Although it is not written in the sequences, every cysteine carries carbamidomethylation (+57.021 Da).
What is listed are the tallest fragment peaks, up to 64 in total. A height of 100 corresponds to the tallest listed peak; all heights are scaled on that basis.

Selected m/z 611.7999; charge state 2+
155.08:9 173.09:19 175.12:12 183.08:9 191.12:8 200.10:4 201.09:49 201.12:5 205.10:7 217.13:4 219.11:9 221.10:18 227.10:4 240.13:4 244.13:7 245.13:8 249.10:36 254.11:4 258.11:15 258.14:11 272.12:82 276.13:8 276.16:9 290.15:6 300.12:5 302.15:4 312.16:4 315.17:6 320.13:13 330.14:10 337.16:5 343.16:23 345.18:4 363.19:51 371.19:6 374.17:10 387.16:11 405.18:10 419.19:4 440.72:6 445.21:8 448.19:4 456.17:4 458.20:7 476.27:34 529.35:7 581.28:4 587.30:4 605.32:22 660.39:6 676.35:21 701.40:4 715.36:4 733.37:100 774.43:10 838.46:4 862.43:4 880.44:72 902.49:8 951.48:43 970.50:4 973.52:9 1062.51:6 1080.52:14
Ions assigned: 173.09 [internal-AE-CO]; 183.08 [internal-AE-H2O]; 191.12 [internal-AF-CO]; 201.09 [internal-AE]; 201.12 [internal-LS]; 205.10 [internal-FG]; 219.11 [internal-AF]; 244.13 [a3+]; 254.11 [b3-H2O+]; 258.11 [internal-GAE]; 258.14 [y2-H2O+]; 272.12 [b3+]; 276.13 [internal-AFG]; 276.16 [y2+]; 315.17 [a4+]; 343.16 [b4+]; 345.18 [y3-H2O+]; 363.19 [y3+]; 371.19 [internal-GAEL]; 405.18 [internal-EAFG]; 419.19 [internal-AEAF]; 440.72 [y8++]; 476.27 [y4+]; 587.30 [y5-H2O+]; 605.32 [y5+]; 676.35 [y6+]; 715.36 [y7-H2O+]; 733.37 [y7+]; 862.43 [y8-H2O+]; 880.44 [y8+]; 951.48 [y9+]; 1062.51 [y10-H2O+]; 1080.52 [y10+]
Best match: AAEAFGAELSEK (prob. 99%)
Chemical formula: C53H83N13O20
Calculated mass: 1221.5877 Da
Error: -2.0 ppm
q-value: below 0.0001
Protein match: Solute-binding protein SPO1773 (dctP, Q5LSJ5)
Location: 44-55
Organism: Ruegeria pomeroyi
Measured neutral mass: 1221.585 Da
Stretches of unproven order: E11-K12

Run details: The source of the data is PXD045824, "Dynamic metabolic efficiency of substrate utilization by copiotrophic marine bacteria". Species listed for the study: Alteromonas macleodii and Ruegeria pomeroyi DSS-3. Recorded for this sample: strain: DSS-3; material: cells; medium: glucose + acetate. Cleavage enzyme: trypsin. Measurements were performed with Orbitrap Fusion as the instrument.